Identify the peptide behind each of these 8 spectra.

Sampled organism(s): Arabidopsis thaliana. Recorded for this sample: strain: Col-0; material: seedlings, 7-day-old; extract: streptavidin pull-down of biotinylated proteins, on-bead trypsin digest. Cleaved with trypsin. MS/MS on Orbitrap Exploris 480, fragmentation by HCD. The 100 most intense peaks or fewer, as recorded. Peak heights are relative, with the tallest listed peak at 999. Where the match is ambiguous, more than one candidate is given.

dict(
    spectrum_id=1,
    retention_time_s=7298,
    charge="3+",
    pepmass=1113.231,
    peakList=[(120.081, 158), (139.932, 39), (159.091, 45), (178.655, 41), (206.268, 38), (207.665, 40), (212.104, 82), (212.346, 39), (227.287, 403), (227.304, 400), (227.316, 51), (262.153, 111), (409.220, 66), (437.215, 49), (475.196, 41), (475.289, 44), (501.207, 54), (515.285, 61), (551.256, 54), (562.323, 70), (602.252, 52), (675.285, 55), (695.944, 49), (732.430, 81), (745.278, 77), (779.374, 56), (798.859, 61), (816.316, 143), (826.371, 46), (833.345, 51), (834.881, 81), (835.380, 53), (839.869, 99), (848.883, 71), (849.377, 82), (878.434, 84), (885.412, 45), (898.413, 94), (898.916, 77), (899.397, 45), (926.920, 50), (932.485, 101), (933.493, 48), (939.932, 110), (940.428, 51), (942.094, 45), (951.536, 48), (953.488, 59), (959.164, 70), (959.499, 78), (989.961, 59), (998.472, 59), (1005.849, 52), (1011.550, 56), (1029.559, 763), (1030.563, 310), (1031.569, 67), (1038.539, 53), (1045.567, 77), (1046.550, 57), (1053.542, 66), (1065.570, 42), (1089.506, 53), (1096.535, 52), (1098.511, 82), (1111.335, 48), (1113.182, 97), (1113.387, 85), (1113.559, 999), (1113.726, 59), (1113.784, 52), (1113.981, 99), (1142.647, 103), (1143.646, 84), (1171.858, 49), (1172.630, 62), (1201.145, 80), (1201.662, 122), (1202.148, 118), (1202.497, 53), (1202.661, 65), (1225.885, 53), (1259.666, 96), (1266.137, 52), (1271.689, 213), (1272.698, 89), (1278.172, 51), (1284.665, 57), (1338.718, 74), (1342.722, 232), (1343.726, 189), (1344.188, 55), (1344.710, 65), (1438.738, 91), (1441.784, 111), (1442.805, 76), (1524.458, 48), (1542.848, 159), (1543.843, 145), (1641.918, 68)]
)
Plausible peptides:
- RNDDEDAKEEFFSLVTVAEIPAEGLSGLGTK | very likely
Fragment assignments: 120.081 (imm F), 475.289 (y5), 501.207 (b4), 515.285 (y11++), 562.323 (y6), 675.285 (b11++), 732.430 (y8), 745.278 (b6), 816.316 (b7), 839.869 (b14-H2O++), 848.883 (b14++), 849.377 (b14++ M+1), 898.413 (b15++), 898.916 (b15++ M+1), 939.932 (b16-H2O++), 940.428 (b16-H2O++ M+1), 989.961 (b17-NH3++), 998.472 (b17++), 1011.550 (y11-H2O), 1029.559 (y11), 1030.563 (y11 M+1), 1031.569 (y11 M+2), 1089.506 (b19-H2O++), 1098.511 (b19++), 1142.647 (y12), 1143.646 (y12 M+1), 1202.497 (b10), 1271.689 (y13), 1272.698 (y13 M+1), 1342.722 (y14), 1343.726 (y14 M+1), 1441.784 (y15), 1542.848 (y16), 1543.843 (y16 M+1), 1641.918 (y17)

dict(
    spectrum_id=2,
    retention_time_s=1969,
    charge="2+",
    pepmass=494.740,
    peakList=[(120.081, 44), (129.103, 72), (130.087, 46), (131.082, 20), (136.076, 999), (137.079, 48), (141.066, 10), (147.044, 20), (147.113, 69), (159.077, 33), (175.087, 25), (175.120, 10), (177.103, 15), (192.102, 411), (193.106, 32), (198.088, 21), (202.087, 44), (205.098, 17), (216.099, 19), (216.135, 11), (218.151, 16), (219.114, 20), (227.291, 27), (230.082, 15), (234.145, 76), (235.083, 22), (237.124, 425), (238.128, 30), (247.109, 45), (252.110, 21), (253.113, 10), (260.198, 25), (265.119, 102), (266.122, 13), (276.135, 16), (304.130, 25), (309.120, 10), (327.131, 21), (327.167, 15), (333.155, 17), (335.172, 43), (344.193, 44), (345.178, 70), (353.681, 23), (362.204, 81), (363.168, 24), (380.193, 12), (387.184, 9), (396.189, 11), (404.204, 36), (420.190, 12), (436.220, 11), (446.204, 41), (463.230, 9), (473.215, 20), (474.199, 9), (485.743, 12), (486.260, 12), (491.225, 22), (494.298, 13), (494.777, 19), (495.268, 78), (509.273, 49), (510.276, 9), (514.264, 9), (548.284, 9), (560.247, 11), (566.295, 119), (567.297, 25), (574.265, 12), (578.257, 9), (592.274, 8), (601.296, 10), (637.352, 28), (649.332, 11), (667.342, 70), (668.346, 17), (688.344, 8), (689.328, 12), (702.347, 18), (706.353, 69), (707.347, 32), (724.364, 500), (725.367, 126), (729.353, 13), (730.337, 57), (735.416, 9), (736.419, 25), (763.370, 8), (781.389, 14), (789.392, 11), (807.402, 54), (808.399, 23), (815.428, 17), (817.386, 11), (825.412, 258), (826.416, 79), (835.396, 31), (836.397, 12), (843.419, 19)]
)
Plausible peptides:
- YTGTGFQSK | near certain
Fragment assignments: 120.081 (imm F), 129.103 (y1-H2O), 130.087 (y1-NH3), 131.082 (int. TG-CO), 136.076 (imm Y), 137.079 (imm Y M+1), 141.066 (int. TG-H2O), 147.113 (y1), 159.077 (int. TG), 177.103 (int. GF-CO), 198.088 (int. QS-H2O), 205.098 (int. GF), 216.099 (int. QS), 216.135 (y2-H2O), 234.145 (y2), 237.124 (a2), 238.128 (a2 M+1), 247.109 (b2-H2O), 265.119 (b2), 266.122 (b2 M+1), 276.135 (int. FQ), 304.130 (b3-H2O), 333.155 (int. GFQ), 344.193 (y3-H2O), 345.178 (y3-NH3), 353.681 (y7-H2O++), 362.204 (y3), 363.168 (int. FQS), 404.204 (y8-H2O++), 420.190 (int. GFQS), 509.273 (y4), 510.276 (y4 M+1), 548.284 (y5-H2O), 566.295 (y5), 567.297 (y5 M+1), 649.332 (y6-H2O), 667.342 (y6), 668.346 (y6 M+1), 706.353 (y7-H2O), 724.364 (y7), 725.367 (y7 M+1), 807.402 (y8-H2O), 808.399 (y8-H2O M+1), 825.412 (y8), 826.416 (y8 M+1)

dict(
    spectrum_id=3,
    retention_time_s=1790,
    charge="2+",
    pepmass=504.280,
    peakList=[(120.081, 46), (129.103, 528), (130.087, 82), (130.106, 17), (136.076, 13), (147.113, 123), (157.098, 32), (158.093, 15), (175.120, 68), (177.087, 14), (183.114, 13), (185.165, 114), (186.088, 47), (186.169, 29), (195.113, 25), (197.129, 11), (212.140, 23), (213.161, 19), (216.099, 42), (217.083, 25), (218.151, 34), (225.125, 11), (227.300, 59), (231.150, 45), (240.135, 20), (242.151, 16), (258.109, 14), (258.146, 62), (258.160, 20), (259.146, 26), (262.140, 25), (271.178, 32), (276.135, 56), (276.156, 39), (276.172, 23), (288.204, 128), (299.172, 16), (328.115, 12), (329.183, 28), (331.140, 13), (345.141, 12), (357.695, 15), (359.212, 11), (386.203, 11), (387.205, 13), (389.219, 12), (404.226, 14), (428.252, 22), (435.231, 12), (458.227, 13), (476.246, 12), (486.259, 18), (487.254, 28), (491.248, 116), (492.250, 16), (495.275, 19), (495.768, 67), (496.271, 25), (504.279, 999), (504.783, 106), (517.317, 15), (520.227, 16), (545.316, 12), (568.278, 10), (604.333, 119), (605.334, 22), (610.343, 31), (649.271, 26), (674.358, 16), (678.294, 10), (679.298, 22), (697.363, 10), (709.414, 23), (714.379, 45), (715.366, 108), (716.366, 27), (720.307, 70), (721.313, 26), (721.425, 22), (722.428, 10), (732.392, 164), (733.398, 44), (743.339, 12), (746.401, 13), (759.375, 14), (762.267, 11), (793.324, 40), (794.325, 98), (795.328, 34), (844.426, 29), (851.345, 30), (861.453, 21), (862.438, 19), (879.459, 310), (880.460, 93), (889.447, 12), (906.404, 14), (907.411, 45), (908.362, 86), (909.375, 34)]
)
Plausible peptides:
- KFQLSQEK | near certain
Fragment assignments: 120.081 (imm F), 129.103 (y1-H2O), 130.087 (y1-NH3), 130.106 (y1-H2O M+1), 147.113 (y1), 258.146 (y2-H2O), 258.160 (b2-H2O), 259.146 (b2-NH3), 276.156 (y2), 276.172 (b2), 329.183 (int. QLS), 345.141 (int. SQE), 386.203 (y3-H2O), 387.205 (b3-NH3), 389.219 (int. FQL), 404.226 (b3), 458.227 (int. LSQE), 491.248 (y4), 492.250 (y4 M+1), 495.275 (precursor-H2O++), 495.768 (precursor-NH3++), 496.271 (precursor-NH3++ M+1), 504.279 (precursor++), 504.783 (precursor++ M+1), 517.317 (b4), 604.333 (y5), 605.334 (y5 M+1), 714.379 (y6-H2O), 844.426 (b7-NH3), 861.453 (b7), 862.438 (y7-NH3), 879.459 (y7), 880.460 (y7 M+1)

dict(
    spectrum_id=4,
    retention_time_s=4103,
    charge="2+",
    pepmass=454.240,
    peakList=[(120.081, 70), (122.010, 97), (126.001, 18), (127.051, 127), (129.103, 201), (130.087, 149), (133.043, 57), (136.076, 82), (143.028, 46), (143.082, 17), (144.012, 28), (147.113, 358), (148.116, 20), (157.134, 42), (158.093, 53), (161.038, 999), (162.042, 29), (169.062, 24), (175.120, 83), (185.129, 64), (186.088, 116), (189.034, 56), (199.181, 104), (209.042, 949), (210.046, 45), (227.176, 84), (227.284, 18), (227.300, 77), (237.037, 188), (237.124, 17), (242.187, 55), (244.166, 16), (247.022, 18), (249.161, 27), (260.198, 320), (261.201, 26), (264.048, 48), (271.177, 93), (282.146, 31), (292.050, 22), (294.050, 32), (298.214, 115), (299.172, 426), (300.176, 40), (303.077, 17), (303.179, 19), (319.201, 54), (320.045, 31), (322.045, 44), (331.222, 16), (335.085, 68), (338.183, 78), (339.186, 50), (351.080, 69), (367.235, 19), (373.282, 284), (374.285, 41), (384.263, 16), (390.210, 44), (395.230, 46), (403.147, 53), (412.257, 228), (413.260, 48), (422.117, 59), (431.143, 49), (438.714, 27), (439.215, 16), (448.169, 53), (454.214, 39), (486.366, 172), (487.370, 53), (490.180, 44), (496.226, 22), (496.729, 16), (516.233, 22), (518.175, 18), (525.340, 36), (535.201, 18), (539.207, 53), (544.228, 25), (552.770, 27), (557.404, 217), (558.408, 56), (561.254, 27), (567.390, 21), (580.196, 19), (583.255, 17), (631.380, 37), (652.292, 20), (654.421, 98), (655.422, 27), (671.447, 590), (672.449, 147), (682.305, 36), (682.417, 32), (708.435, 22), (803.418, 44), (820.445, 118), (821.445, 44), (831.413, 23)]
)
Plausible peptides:
- SC[Methylthio]NALLLK | near certain
Fragment assignments: 129.103 (y1-H2O), 130.087 (y1-NH3), 147.113 (y1), 148.116 (y1 M+1), 157.134 (int. AL-CO), 158.093 (int. NA-CO), 185.129 (int. AL), 186.088 (int. NA), 199.181 (int. LL-CO), 209.042 (a2), 210.046 (a2 M+1), 227.176 (int. LL), 237.037 (b2), 242.187 (y2-H2O), 260.198 (y2), 261.201 (y2 M+1), 264.048 (int. C[Methylthio]N), 298.214 (int. ALL), 299.172 (int. NAL), 300.176 (int. NAL M+1), 335.085 (int. C[Methylthio]NA), 351.080 (b3), 373.282 (y3), 374.285 (y3 M+1), 412.257 (int. NALL), 413.260 (int. NALL M+1), 422.117 (b4), 448.169 (int. C[Methylthio]NAL), 486.366 (y4), 487.370 (y4 M+1), 518.175 (b5-NH3), 535.201 (b5), 557.404 (y5), 558.408 (y5 M+1), 654.421 (y6-NH3), 655.422 (y6-NH3 M+1), 671.447 (y6), 672.449 (y6 M+1), 803.418 (y7-NH3), 820.445 (y7), 821.445 (y7 M+1)

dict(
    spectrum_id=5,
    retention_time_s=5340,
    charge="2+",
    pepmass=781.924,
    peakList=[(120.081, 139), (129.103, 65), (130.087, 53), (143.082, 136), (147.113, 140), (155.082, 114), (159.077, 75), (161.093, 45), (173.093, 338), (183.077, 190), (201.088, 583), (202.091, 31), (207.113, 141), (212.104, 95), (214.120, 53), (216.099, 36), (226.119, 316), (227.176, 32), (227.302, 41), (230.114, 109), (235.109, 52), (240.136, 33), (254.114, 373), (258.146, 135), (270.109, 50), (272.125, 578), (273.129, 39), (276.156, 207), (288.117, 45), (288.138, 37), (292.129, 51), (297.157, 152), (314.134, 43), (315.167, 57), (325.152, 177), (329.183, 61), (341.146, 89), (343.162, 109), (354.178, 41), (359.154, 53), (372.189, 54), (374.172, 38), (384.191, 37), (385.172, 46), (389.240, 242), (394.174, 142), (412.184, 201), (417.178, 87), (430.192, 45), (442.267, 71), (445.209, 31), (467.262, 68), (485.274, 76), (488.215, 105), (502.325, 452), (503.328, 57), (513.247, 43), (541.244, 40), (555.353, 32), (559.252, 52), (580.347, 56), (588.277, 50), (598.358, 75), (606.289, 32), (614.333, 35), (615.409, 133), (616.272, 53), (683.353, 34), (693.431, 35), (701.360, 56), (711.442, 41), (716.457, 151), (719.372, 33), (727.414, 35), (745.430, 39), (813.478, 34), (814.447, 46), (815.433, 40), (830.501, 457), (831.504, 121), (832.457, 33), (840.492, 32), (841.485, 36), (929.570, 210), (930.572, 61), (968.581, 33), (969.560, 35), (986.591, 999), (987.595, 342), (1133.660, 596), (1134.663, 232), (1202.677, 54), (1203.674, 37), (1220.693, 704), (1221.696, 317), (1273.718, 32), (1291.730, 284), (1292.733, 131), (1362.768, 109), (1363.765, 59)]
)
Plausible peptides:
- EAAASFGVNTILLEK | near certain
Fragment assignments: 120.081 (imm F), 129.103 (y1-H2O), 130.087 (y1-NH3), 143.082 (int. AA), 147.113 (y1), 159.077 (int. AS), 173.093 (a2), 183.077 (b2-H2O), 201.088 (b2), 202.091 (b2 M+1), 207.113 (int. SF-CO), 212.104 (int. AAS-H2O), 214.120 (int. VN), 216.099 (int. NT), 227.176 (int. IL), 230.114 (int. AAS), 235.109 (int. SF), 254.114 (b3-H2O), 258.146 (y2-H2O), 272.125 (b3), 273.129 (b3 M+1), 276.156 (y2), 292.129 (int. SFG), 315.167 (a4), 325.152 (b4-H2O), 329.183 (int. NTI), 343.162 (b4), 372.189 (int. GVNT), 389.240 (y3), 412.184 (b5-H2O), 430.192 (b5), 442.267 (int. NTIL), 502.325 (y4), 503.328 (y4 M+1), 559.252 (b6-H2O), 615.409 (y5), 616.272 (b7-H2O), 716.457 (y6), 813.478 (y7-NH3), 830.501 (y7), 831.504 (y7 M+1), 929.570 (y8), 930.572 (y8 M+1), 968.581 (y9-H2O), 969.560 (y9-NH3), 986.591 (y9), 987.595 (y9 M+1), 1133.660 (y10), 1134.663 (y10 M+1), 1202.677 (y11-H2O), 1203.674 (y11-H2O M+1), 1220.693 (y11), 1221.696 (y11 M+1), 1273.718 (y12-H2O), 1291.730 (y12), 1292.733 (y12 M+1), 1362.768 (y13), 1363.765 (y13 M+1)

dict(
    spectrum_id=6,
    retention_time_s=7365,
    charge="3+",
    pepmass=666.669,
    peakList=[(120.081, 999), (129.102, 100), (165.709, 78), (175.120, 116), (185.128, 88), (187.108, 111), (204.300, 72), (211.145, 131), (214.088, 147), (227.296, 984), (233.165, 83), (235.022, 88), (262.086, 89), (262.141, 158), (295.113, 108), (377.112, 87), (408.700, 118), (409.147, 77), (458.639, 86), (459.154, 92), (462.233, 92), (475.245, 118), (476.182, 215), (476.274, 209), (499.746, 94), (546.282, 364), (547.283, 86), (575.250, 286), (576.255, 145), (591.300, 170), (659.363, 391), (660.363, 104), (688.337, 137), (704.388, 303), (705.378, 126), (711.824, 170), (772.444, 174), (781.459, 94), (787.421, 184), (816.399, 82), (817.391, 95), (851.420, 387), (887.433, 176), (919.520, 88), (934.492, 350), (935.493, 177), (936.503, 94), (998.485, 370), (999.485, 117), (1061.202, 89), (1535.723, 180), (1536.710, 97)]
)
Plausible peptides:
- VDNM[Oxidation]VIQAIFM[Oxidation]LDTLDK | near certain
Fragment assignments: 120.081 (imm F), 129.102 (y1-H2O), 185.128 (int. AI), 187.108 (a2), 262.086 (int. NM[Oxidation]), 262.141 (y2), 295.113 (int. FM[Oxidation]), 377.112 (int. DNM[Oxidation]), 459.154 (b4-NH3), 476.182 (b4), 476.274 (y4), 499.746 (y8++), 575.250 (b5), 576.255 (b5 M+1), 591.300 (y5), 688.337 (b6), 704.388 (y6), 787.421 (y7-CH4SO), 816.399 (b7), 851.420 (y7), 887.433 (b8), 934.492 (y8-CH4SO), 935.493 (y8-CH4SO M+1), 936.503 (y8-CH4SO M+2), 998.485 (y8), 999.485 (y8 M+1)

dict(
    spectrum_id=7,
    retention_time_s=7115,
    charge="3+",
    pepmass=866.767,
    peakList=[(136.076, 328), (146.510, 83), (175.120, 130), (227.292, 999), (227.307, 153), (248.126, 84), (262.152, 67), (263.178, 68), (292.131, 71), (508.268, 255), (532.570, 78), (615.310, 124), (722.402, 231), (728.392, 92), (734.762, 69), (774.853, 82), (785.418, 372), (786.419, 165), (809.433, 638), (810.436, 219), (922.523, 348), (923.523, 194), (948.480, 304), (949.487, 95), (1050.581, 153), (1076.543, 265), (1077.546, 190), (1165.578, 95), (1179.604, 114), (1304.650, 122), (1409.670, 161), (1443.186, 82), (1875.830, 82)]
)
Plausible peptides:
- DRLTELGYQLDDEQLSTIFWR | near certain
Fragment assignments: 136.076 (imm Y), 175.120 (y1), 292.131 (int. YQ), 508.268 (y3), 615.310 (b5), 722.402 (y5), 728.392 (b6), 785.418 (b7), 786.419 (b7 M+1), 809.433 (y6), 810.436 (y6 M+1), 922.523 (y7), 923.523 (y7 M+1), 948.480 (b8), 949.487 (b8 M+1), 1050.581 (y8), 1076.543 (b9), 1077.546 (b9 M+1), 1304.650 (b11), 1409.670 (y11)

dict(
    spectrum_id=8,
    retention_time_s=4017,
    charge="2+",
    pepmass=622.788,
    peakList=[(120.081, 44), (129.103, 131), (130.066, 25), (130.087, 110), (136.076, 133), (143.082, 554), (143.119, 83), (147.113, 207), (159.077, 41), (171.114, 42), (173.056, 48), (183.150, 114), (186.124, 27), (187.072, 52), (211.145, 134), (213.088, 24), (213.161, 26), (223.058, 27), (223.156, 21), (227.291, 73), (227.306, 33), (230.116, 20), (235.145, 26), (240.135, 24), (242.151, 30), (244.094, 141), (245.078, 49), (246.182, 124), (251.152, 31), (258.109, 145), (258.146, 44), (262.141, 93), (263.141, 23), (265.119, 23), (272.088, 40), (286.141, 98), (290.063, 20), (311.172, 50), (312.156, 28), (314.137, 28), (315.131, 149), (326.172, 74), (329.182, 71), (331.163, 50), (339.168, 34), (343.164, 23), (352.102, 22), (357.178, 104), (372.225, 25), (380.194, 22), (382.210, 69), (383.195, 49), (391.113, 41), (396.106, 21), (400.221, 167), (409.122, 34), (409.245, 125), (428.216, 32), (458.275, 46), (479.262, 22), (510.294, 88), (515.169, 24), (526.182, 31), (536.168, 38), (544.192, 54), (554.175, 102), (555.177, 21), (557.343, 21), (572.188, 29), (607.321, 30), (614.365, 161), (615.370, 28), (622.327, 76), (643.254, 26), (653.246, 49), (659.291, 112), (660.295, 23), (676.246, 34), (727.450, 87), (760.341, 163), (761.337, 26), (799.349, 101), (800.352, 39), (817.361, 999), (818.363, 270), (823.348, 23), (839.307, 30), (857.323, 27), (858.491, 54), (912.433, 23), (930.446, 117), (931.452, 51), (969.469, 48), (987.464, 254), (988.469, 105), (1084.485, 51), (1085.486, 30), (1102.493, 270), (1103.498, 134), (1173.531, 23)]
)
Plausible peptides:
- AADGLGTC[Methylthio]TYVK | near certain
Fragment assignments: 129.103 (y1-H2O), 130.087 (y1-NH3), 136.076 (imm Y), 143.082 (b2), 143.119 (int. GL-CO), 147.113 (y1), 159.077 (int. GT), 171.114 (int. GL), 173.056 (int. DG), 187.072 (int. AD), 230.116 (a3), 235.145 (int. YV-CO), 244.094 (int. ADG), 246.182 (y2), 258.109 (b3), 263.141 (int. YV), 265.119 (int. TY), 286.141 (int. DGL), 315.131 (b4), 329.182 (int. GLGT), 343.164 (int. DGLG), 352.102 (int. TC[Methylthio]T), 357.178 (int. ADGL), 400.221 (a5), 409.122 (int. GTC[Methylthio]T), 409.245 (y3), 428.216 (b5), 510.294 (y4), 659.291 (y5), 660.295 (y5 M+1), 760.341 (y6), 799.349 (y7-H2O), 800.352 (y7-H2O M+1), 817.361 (y7), 818.363 (y7 M+1), 912.433 (y8-H2O), 930.446 (y8), 931.452 (y8 M+1), 987.464 (y9), 988.469 (y9 M+1), 1084.485 (y10-H2O), 1085.486 (y10-H2O M+1), 1102.493 (y10), 1103.498 (y10 M+1), 1173.531 (y11)